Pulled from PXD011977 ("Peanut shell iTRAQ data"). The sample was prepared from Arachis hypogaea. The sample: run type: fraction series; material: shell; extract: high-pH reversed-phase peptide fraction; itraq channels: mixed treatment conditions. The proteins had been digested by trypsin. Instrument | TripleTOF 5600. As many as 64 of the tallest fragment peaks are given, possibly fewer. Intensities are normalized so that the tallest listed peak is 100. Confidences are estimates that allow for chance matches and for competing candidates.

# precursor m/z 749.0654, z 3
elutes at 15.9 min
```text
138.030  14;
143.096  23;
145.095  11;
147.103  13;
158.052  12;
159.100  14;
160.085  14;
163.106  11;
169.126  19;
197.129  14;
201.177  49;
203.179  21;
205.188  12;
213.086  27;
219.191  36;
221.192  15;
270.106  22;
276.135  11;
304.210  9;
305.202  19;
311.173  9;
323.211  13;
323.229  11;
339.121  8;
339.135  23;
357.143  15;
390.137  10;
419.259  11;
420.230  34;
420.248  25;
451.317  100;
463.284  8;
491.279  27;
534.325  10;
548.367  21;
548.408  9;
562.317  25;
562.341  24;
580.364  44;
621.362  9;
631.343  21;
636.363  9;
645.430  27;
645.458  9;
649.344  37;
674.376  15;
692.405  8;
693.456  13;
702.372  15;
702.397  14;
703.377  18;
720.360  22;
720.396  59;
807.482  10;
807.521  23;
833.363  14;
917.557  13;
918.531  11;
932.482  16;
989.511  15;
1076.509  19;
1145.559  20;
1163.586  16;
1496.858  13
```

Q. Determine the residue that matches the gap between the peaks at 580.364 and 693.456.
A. Gap of 113.092 observed, consistent with residue mass 113.084 for leucine or isoleucine (L/I).

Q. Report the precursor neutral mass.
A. 2244.174 Da. Working: subtract the proton mass 1.00728 from the m/z, then multiply by 3.

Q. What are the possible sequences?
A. (itraq8)-DAASAPDGSSFQNLEK(itraq8)
ID confidence: near certain, 99%

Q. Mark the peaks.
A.
- 357.143: internal PDGS
- 420.248: b1
- 451.317: y1
- 463.284: a2
- 491.279: b2
- 534.325: a3
- 562.317: b3
- 562.341: y2-H2O
- 580.364: y2
- 631.343: b4-H2O
- 649.344: b4
- 693.456: y3
- 702.372: b5-H2O
- 720.396: b5
- 807.482: y4
- 918.531: y5-NH3
- 1076.509: b9
- 1145.559: b10-H2O

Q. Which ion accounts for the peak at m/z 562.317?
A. Peak at m/z 562.317, assigned b3: the first 3 residues (DAA), charge 1+.

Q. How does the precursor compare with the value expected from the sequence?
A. +11.6 ppm, based on a calculated m/z of 749.0567.

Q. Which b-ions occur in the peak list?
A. b1, b2, b3, b4, b5 and b9.